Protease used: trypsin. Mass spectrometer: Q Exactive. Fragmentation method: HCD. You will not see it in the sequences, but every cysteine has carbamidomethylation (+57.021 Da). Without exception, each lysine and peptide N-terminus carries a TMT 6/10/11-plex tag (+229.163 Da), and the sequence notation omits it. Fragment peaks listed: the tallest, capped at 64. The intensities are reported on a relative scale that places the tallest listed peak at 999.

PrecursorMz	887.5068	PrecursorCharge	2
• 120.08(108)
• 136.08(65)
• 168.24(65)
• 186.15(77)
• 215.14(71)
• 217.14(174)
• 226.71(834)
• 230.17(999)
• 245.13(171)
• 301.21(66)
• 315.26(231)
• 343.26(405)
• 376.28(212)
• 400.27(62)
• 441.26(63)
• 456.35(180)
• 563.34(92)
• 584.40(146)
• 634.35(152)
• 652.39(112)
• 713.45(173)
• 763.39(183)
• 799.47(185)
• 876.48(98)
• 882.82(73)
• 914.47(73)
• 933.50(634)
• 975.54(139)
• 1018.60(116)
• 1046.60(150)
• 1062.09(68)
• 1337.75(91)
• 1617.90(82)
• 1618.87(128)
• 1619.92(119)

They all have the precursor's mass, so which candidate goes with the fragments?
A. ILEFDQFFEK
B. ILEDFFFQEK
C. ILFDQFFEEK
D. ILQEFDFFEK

D, that is, ILQEFDFFEK.

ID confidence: 0.99
Matched peaks: 376.28 -> y1 +K | 652.39 -> y3 +FE | 799.47 -> y4 +F | 343.26 -> b1 +I | 456.35 -> b2 +L | 584.40 -> b3 +Q | 713.45 -> b4 +E | 975.54 -> b6 +FD | 315.26 -> a1 | 120.08 -> imm. F | 230.17 -> cleaved tag